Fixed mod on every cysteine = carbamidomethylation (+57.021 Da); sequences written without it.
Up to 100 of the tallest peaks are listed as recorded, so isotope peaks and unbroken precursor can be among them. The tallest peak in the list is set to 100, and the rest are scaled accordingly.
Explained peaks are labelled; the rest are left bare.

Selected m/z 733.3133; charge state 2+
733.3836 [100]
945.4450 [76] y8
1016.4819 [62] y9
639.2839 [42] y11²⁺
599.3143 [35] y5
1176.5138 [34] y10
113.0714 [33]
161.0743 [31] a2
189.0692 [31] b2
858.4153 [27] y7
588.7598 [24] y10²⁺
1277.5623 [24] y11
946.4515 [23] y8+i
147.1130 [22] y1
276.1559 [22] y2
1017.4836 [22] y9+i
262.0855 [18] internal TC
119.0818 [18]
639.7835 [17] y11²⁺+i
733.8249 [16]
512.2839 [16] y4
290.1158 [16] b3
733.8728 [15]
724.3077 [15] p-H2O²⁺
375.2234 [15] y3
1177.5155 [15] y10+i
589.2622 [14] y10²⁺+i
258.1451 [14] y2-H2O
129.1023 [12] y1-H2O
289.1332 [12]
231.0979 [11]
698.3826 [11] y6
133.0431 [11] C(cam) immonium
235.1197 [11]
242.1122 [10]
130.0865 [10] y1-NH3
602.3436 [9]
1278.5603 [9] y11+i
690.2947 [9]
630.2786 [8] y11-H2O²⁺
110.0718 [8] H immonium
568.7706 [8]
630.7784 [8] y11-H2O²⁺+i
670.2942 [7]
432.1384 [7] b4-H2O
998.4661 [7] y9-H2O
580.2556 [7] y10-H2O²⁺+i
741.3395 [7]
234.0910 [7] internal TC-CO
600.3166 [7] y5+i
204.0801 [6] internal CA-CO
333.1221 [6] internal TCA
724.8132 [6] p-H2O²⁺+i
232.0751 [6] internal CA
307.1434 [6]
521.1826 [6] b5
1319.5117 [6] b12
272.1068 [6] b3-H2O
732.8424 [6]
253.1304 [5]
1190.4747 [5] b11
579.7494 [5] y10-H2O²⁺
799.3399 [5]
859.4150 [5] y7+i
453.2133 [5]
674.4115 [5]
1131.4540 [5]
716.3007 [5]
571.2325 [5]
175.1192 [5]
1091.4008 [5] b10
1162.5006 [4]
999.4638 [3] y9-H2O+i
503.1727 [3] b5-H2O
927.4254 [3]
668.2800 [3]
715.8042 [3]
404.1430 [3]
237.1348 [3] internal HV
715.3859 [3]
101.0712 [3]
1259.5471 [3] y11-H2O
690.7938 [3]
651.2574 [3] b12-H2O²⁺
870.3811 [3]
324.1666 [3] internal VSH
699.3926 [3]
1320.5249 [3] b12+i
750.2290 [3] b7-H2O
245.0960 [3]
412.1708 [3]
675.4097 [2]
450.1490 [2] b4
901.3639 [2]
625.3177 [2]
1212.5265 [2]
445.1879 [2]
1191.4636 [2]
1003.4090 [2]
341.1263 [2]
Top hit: GMTCASCVSHVEK
Assignment confidence: 0.99
Molecular formula: C57H96N18O21S3
Error: -2.7 ppm
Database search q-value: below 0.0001
Observed mass: 1464.612 Da

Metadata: Taxon: Methylocystis hydrogenophila. Recorded for this sample: strain: SC2; material: cells. Protein digestion was performed with trypsin. Note that the instrument was Q Exactive.